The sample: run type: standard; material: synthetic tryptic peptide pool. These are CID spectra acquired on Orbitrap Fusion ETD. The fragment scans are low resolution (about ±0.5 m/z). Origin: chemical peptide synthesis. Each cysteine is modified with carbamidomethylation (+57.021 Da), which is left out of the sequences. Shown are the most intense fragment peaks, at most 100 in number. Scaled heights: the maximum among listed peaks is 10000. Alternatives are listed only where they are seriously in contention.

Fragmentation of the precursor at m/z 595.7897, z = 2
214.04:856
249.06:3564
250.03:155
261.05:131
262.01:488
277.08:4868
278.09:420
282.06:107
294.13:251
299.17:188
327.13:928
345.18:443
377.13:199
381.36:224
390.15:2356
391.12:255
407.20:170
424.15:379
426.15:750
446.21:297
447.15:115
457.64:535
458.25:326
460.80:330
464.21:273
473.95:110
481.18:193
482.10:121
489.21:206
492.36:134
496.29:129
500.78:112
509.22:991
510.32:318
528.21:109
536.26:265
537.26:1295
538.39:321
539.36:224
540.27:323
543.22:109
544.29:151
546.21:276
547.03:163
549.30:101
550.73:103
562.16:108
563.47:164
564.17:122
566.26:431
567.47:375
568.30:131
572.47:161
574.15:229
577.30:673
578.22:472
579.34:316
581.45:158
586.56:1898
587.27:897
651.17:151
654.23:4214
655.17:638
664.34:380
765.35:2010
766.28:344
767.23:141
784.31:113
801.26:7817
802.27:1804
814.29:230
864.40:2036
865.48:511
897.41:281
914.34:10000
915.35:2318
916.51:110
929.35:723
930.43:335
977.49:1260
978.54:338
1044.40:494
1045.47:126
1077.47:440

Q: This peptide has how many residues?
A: 10 residues.

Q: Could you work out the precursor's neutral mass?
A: 1189.565 Da, from (m/z − 1.00728) × 2.

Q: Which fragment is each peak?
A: 914.34 y8; 801.26 y7; 277.08 b2; 654.23 y6; 249.06 a2; 390.15 b3; 915.35 y8 M+1; 586.56 precursor-18(2+); 802.27 y7 M+1; 537.26 b4; 509.22 a4; 929.35 b8; 655.17 y6 M+1; 457.64 y8(2+); 1044.40 b9; 262.01 y2; 1077.47 y9; 566.26 a5; 930.43 b8 M+1; 540.27 y4; 538.39 b4 M+1; 897.41 y8-17; 391.12 b3 M+1; 814.29 b7; 1045.47 b9 M+1

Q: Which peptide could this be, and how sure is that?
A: LYIFGGYDDK (confident)

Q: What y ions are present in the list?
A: y2, y4, y6, y7, y8 and y9.

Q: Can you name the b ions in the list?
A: b2, b3, b4, b7, b8 and b9.

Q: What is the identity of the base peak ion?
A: What appears at m/z 914.34 is y8, namely the last 8 residues (IFGGYDDK), charge 1+.

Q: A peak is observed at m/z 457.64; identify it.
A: The ion observed at m/z 457.64 is y8(2+). It represents the last 8 residues (IFGGYDDK), charge 2+.